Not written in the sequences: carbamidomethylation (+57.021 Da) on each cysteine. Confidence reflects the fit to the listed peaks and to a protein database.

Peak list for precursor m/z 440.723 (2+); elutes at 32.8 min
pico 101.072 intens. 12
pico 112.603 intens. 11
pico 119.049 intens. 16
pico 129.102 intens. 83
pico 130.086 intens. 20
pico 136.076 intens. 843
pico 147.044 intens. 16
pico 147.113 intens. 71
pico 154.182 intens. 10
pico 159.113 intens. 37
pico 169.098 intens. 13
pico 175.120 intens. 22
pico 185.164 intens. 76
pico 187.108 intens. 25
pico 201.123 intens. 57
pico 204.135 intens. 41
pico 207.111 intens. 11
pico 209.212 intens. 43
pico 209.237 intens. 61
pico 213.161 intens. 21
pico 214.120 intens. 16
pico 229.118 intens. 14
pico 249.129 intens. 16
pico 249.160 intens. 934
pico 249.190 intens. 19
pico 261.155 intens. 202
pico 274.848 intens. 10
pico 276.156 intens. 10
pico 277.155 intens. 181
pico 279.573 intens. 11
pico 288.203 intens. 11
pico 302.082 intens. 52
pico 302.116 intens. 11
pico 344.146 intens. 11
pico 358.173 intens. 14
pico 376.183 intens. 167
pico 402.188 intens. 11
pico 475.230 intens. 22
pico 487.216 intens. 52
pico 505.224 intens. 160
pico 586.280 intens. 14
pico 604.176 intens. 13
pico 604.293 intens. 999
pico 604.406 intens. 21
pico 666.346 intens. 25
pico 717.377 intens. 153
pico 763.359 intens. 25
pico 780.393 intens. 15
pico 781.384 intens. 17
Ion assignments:
- y1 +K, 147.113
- y2 +G, 204.135
- y3 +G, 261.155
- y4 +N(deam), 376.183
- y5 +E, 505.224
- y6 +V, 604.293
- y7 +I, 717.377
- b2 +YI, 277.155
- y1-H2O, 129.102
- y1-NH3, 130.086
- y2-NH3, 187.108
- y4-H2O, 358.173
- y5-H2O, 487.216
- y6-H2O, 586.280
- a2, 249.160
- int. IV-CO, 185.164
- int. VE-CO, 201.123
- int. IV, 213.161
- int. VE, 229.118
- int. VEN(deam), 344.146
- imm(Y), 136.076
Top hit: YIVEN(deam)GGK [secure, 99%]
Chemical formula: C39H61N9O14 | Calculated monoisotopic mass: 879.4338 Da | Intensity explained: 88% | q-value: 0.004 | Protein: Phosphoglycerate kinase (pgk, A0A3Q8C902) | Protein positions: 46-53 | Observed mass: 879.431 Da

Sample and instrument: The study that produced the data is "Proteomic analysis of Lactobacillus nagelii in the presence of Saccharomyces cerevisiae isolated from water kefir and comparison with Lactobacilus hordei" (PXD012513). Recorded for this sample: organism: Liquorilactobacillus hordei; strain: TMW 1.1822; material: whole culture cells; treatment: none (single culture); time: 10 hour; medium: water kefir medium. Enzymatic digestion was performed using trypsin. Spectra were recorded on Q Exactive HF using HCD fragmentation.